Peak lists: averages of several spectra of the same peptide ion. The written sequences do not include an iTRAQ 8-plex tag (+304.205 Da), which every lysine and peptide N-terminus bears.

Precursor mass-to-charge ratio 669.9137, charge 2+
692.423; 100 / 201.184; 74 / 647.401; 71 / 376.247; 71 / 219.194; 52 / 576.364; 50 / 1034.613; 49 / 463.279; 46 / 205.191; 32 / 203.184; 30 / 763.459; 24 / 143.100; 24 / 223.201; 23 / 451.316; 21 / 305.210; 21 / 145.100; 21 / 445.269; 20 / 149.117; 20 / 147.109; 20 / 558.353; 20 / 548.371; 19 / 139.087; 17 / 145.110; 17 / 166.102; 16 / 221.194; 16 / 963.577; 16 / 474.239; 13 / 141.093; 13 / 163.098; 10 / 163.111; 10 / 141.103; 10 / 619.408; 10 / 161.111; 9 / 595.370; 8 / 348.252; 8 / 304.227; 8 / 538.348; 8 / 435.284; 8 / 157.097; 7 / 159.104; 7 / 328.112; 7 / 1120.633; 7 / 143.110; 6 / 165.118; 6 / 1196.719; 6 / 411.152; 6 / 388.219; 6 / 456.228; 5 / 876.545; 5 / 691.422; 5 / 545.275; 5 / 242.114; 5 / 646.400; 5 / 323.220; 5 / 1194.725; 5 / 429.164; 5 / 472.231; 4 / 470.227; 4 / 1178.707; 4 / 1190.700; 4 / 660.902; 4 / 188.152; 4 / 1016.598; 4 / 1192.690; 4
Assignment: ASLAPGSK
Estimated probability: 99%
Mods: only the fixed ones
Elemental formula: C45[13C]14H103N15[15N]2O17
Monoisotopic mass: 1337.8128 Da
Organism: Escherichia coli
Fragment ions: 242.114 int(PGS); 305.210 whole tag; 348.252 a1; 376.247 b1; 435.284 a2; 445.269 b2-H2O; 451.316 y1; 463.279 b2; 538.348 y2; 548.371 a3; 558.353 b3-H2O; 576.364 b3; 595.370 y3; 619.408 a4; 647.401 b4; 660.902 parent-H2O^2; 692.423 y4; 763.459 y5; 876.545 y6; 963.577 y7

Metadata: organism=Escherichia coli. The peptide ions were fragmented by HCD.